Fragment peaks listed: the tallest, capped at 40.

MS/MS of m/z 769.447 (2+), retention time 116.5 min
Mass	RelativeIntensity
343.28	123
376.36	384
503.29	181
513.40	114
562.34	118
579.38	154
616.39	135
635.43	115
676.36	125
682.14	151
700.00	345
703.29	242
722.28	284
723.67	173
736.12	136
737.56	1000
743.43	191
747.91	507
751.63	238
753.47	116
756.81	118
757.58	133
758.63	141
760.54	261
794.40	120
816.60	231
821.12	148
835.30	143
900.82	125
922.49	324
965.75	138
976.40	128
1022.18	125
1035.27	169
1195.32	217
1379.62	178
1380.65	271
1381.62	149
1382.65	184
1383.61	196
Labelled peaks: 376.36 = y1 | 562.34 = y3 | 722.28 = y4 | 835.30 = y5 | 922.49 = y6 | 1195.32 = y8 | 343.28 = b1 | 503.29 = b2 | 616.39 = b3 | 703.29 = b4 | 816.60 = b5 | 976.40 = b6 | 760.54 = precursor-H2O²⁺
Candidates:
1. [+229.1629]-LC[+57.0215]LSIC[+57.0215]SVK[+229.1629]: 0.99
Chemical formula: C61[13C]8H122N14[15N]2O18S2
Calculated mass: 1536.8774 Da
Matched intensity: 33%
Protein: Phosphatidylinositol 4,5-bisphosphate 3-kinase catalytic subunit alpha isoform (PIK3CA, P42336)
Taxon: Homo sapiens
Order not fixed by the main ion series: S7-V8

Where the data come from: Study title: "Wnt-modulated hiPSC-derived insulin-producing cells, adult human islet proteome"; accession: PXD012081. The sample originates from Homo sapiens. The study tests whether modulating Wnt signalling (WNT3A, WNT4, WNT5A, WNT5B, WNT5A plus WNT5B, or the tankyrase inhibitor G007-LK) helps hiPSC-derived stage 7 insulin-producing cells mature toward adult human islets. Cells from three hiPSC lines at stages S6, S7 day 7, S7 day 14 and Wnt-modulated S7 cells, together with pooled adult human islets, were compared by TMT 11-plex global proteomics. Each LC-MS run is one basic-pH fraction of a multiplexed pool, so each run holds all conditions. Conditions of this sample: run type: fraction series; material: hiPSC-derived pancreatic endocrine cells and adult pancreatic islets (mixed in TMT pool); extract: basic pH reversed-phase peptide fraction. The sample was digested using trypsin. Instrument: Orbitrap Fusion; fragmentation: CID. Fragments were measured at unit resolution, so match them within 0.5 m/z.